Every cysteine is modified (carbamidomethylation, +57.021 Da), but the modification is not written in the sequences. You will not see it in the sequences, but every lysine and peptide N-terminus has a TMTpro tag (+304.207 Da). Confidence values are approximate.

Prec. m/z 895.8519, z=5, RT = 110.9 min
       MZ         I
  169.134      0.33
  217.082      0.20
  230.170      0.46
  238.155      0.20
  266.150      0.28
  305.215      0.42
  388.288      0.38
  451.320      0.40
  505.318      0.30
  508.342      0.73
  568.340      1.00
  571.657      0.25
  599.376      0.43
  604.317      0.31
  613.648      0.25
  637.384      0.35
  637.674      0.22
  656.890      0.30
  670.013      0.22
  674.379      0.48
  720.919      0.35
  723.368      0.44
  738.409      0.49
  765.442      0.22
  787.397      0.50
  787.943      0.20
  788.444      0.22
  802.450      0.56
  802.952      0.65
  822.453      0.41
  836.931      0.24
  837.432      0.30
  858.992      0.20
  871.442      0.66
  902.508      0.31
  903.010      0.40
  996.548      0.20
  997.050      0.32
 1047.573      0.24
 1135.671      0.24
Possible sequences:
#1 SGKQGS[Phospho]PDQVS[Phospho]PVSEMTSTSLYQDKQEGK, good, 85%
#2 SGKQGS[Phospho]PDQVSPVS[Phospho]EMTSTSLYQDKQEGK, speculative, 5%
The doubt is over which residue is modified.
Modified residues: phosphorylation on S6 and phosphorylation on S11; Chemical formula: C160[13C]28H310N40[15N]8O69P2S; Calculated mass: 4474.2122 Da; Precursor mass error: +2.4 ppm; Explained intensity: 76%; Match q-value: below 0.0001; Source protein: Microtubule-associated protein 1B (MAP1B, P46821); Protein positions: 1433-1461; Protein's organism: Homo sapiens; Observed mass: 4474.223 Da; Stretches of unproven order: S1-Q4, G5-D8, S11-T17, S18-T19
Peak labels under the best match: 217.08 -> internal-SE, 305.22 -> cleaved tag, 451.32 -> y1, 505.32 -> b4(2+), 508.34 -> y2, 568.34 -> b6-H3PO4(2+), 599.38 -> y5(2+), 637.38 -> y3, 656.89 -> y6(2+), 674.38 -> b8-H3PO4(2+), 720.92 -> y7(2+), 723.37 -> b8(2+), 738.41 -> b9-H3PO4(2+), 765.44 -> y4, 787.40 -> b9(2+), 787.94 -> b10-H3PO4(2+), 788.44 -> b10-H3PO4(2+) M+1, 802.45 -> y8(2+), 802.95 -> y8(2+) M+1, 836.93 -> b10(2+), 837.43 -> b10(2+) M+1, 858.99 -> y9(2+), 871.44 -> b11-H3PO4(2+), 902.51 -> y10(2+), 903.01 -> y10(2+) M+1, 996.55 -> y12(2+), 997.05 -> y12(2+) M+1, 1135.67 -> b6-H3PO4

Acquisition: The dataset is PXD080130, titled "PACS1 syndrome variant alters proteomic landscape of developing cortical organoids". Taxon: Homo sapiens. Experimental condition: material: cortical organoids. Protease: trypsin. The measurements used Orbitrap Fusion Lumos as the mass spectrometer and HCD for fragmentation.